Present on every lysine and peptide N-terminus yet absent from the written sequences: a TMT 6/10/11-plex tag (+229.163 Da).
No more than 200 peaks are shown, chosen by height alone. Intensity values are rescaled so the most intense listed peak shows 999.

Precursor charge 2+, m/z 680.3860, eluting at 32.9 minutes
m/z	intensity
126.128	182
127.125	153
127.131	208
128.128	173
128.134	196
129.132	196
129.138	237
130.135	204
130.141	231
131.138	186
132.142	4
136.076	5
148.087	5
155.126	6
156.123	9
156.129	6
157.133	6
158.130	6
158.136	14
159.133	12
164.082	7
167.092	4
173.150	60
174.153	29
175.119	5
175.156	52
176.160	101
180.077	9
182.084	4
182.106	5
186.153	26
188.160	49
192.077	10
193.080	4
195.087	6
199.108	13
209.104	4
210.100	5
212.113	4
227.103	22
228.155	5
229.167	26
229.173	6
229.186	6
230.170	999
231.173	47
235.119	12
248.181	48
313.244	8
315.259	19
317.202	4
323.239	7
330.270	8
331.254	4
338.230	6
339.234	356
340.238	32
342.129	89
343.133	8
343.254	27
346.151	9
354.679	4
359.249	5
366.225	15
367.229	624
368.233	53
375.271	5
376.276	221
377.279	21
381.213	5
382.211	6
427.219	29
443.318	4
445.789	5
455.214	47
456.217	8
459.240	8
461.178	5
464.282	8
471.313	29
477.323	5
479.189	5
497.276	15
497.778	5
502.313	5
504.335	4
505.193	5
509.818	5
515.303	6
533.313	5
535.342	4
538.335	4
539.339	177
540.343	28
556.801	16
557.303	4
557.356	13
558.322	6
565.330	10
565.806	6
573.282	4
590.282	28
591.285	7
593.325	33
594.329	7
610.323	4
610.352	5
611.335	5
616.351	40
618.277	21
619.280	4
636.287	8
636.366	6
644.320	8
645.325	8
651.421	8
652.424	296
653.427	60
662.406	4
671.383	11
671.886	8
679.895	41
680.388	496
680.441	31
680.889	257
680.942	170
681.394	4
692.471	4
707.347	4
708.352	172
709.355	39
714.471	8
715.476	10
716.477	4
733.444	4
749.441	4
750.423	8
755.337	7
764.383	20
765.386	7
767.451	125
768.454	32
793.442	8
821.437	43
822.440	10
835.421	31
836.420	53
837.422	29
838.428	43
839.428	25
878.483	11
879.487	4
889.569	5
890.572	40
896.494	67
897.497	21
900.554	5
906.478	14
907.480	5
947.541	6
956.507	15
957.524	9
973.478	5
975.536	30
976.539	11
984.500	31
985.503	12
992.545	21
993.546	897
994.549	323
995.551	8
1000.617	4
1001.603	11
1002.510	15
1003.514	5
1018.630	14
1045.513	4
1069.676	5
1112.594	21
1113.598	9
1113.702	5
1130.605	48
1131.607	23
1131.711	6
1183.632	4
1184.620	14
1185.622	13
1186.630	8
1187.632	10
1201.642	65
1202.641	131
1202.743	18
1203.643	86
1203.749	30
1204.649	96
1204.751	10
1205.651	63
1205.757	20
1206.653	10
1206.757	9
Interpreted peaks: 376.276 (y1+ +K), 539.339 (y2+ +Y), 652.424 (y3+ +L), 767.451 (y4+ +D), 896.494 (y5+ +E), 993.546 (y6+ +P), 497.276 (y6++), 367.229 (b1+ +H), 464.282 (b2+ +P), 593.325 (b3+ +E), 708.352 (b4+ +D), 354.679 (b4++), 821.437 (b5+ +L), 984.500 (b6+ +Y), 359.249 (y1-NH3+), 749.441 (y4-H2O+), 750.423 (y4-NH3+), 878.483 (y5-H2O+), 975.536 (y6-H2O+), 339.234 (a1+), 565.330 (a3+), 793.442 (a5+), 956.507 (a6+), 671.383 (precursor-H2O++), 680.388 (precursor++), 199.108 (int. PE-CO), 227.103 (int. PE), 342.129 (int. PED), 455.214 (int. PEDL), 618.277 (int. PEDLY), 136.076 (Imm-Y), 230.170 (cleaved tag), 126.128 (reporter), 127.125 (reporter), 127.131 (reporter), 128.128 (reporter), 128.134 (reporter), 129.132 (reporter), 129.138 (reporter), 130.135 (reporter), 130.141 (reporter), 131.138 (reporter), 132.142 (reporter isotope), 231.173 (cleaved tag isotope), 340.238 (a1+ isotope), 343.133 (int. PED isotope), 368.233 (b1+ isotope), 377.279 (y1+ isotope), 456.217 (int. PEDL isotope), 497.778 (y6++ isotope), 540.343 (y2+ isotope), 594.329 (b3+ isotope), 619.280 (int. PEDLY isotope), 653.427 (y3+ isotope), 671.886 (precursor-H2O++ isotope), 680.889 (precursor++ isotope), 681.394 (precursor++ 2nd isotope), 709.355 (b4+ isotope), 768.454 (y4+ isotope), 822.440 (b5+ isotope), 879.487 (y5-H2O+ isotope), 897.497 (y5+ isotope), 976.539 (y6-H2O+ isotope), 985.503 (b6+ isotope), 994.549 (y6+ isotope), 995.551 (y6+ 2nd isotope)
Candidate peptides:
1) HPEDLYK (prob. 99%)
Mods: only the fixed ones
Calculated monoisotopic mass: 1358.7600 Da
Precursor mass error: -1.9 ppm
Explained intensity: 77%
Bond coverage: 6 of 6
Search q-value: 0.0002
Observed mass: 1358.757 Da
Stretches of unproven order: none

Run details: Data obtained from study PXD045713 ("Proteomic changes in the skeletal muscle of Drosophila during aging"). The sample was taken from Drosophila melanogaster. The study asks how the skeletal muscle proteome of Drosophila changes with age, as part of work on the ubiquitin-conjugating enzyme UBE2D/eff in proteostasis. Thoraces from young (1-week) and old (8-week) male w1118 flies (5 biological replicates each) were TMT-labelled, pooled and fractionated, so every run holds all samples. The sample: run type: fraction series; strain: w1118; material: thorax (skeletal muscle), male; mixed conditions: age 1 week and 8 weeks; fraction: 12. Proteins were subjected to digestion with trypsin. Precursors were fragmented using HCD; instrument: Orbitrap Fusion.